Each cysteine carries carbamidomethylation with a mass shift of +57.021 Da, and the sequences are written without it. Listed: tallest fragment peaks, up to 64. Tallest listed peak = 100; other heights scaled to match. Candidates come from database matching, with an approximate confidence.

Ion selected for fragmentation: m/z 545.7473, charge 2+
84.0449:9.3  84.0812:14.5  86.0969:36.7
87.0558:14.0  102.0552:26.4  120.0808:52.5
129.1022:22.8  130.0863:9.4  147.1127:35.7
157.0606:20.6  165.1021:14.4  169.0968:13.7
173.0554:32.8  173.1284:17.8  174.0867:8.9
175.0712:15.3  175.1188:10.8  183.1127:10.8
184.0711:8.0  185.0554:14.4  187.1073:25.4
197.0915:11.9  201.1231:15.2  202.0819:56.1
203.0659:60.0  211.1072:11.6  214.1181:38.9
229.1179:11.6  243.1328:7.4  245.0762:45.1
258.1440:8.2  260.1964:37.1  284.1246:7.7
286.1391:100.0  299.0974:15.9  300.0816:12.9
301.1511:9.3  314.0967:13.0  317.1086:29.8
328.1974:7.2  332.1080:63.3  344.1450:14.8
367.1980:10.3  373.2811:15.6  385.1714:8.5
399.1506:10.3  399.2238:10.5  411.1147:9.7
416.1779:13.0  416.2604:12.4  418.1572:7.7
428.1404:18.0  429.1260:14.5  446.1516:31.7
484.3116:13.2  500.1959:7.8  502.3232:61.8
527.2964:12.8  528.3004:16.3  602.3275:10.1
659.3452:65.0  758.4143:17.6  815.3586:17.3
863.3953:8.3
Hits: {"FQSMTEYGK": "30%", "none of these": "70%"}
Precursor neutral mass: 1089.480 Da
Ion assignments: 120.08 = imm(F), 147.11 = y1, 102.06 = imm(E), 187.11 = y2-NH3, 129.10 = y1-H2O, 815.36 = y7, 84.08 = imm(K-NH3), 367.20 = y3, 130.09 = y1-NH3, 84.04 = imm(E-H2O)

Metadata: Peptides were generated by digestion with trypsin. Acquired on Q Exactive Plus.